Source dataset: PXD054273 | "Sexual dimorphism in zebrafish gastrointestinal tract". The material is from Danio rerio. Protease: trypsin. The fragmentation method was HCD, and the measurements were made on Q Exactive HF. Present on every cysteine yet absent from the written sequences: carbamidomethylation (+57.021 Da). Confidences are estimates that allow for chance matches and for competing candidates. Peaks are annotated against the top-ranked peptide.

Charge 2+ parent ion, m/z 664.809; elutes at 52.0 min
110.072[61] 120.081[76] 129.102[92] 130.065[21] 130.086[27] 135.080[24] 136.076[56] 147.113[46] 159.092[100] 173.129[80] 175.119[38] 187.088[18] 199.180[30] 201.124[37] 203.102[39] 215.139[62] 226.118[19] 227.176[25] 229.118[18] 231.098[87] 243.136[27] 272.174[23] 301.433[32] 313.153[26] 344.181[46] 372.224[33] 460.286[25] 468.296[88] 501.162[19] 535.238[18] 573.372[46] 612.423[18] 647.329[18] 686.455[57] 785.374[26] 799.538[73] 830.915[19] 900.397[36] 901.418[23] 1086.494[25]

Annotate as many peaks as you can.
175.119 (y1), 272.174 (y2), 468.296 (y4), 1086.494 (y9), 243.136 (b2), 535.238 (y9-NH3²⁺), 215.139 (a2), 159.092 (imm(W))

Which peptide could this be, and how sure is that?
ELWDSDDPVPR
Assignment confidence: 99%

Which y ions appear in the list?
y1, y2, y4 and y9.